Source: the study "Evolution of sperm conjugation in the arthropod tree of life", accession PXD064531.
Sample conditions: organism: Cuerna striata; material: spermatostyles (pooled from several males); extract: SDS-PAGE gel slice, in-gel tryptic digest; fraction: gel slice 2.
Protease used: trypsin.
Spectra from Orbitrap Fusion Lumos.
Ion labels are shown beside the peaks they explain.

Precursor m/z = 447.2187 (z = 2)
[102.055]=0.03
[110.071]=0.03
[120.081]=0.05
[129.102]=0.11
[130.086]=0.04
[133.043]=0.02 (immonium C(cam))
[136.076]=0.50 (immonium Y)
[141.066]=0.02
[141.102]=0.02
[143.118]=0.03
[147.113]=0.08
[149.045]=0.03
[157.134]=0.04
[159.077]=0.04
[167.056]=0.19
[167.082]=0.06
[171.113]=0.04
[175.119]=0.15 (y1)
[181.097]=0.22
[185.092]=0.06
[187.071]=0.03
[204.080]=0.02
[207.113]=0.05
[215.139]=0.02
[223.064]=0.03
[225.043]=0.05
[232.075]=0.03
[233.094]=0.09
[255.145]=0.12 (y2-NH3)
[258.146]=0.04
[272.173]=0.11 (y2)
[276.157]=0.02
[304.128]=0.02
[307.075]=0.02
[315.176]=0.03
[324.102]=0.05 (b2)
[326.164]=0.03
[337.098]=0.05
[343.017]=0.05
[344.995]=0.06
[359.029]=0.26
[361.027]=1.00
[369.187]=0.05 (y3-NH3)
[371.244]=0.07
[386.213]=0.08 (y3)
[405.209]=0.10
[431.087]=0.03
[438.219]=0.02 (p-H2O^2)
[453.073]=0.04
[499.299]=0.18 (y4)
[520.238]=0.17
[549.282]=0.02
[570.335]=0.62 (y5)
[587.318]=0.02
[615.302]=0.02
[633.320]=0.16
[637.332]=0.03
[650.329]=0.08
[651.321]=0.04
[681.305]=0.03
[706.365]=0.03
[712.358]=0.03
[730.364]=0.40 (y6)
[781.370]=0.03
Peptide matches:
#1 YC(cam)ALNPR (99%)
Mass error: +0.4 ppm
Share of listed intensity explained: 37%
Cleavages seen: 6 of 6
From protein: Enoyl reductase (ER) domain-containing protein (g.21253, A0A1B6H1I6)
Protein positions: 74-80